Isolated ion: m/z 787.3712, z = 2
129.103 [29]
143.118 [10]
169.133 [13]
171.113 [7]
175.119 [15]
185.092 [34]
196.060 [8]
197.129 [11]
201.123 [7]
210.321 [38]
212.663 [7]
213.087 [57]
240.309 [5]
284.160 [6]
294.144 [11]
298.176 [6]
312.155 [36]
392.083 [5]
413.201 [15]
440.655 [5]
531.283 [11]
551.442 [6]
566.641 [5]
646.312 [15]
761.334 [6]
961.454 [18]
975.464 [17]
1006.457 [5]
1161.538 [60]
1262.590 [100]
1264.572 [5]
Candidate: DPVTGETLDDENIR
ID confidence: 99%
Lower-ranked matches: none found
Formula: C64H104N18O28
Mass error: +0.7 ppm
Share of listed intensity explained: 74%
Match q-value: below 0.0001
Taxon: Bacillus subtilis
Order taken from the database: D1-P2, G5-E6, T7-L8, E11-I13
Fragment assignments: 175.119 -> y_1 | 531.283 -> y_4 | 646.312 -> y_5 | 761.334 -> y_6 | 975.464 -> y_8 | 1161.538 -> y_10 | 1262.590 -> y_11 | 213.087 -> b_2 | 312.155 -> b_3 | 413.201 -> b_4 | 294.144 -> b_3-H2O | 185.092 -> a_2 | 284.160 -> a_3 | 169.133 -> PV-CO internal | 197.129 -> PV internal | 201.123 -> VT internal | 298.176 -> PVT internal

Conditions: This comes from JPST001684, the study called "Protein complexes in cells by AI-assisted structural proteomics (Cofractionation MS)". Organism(s): Bacillus subtilis subsp. subtilis str. 168. Recorded for this sample: strain: 168. The protease here was trypsin. Spectra from Q Exactive.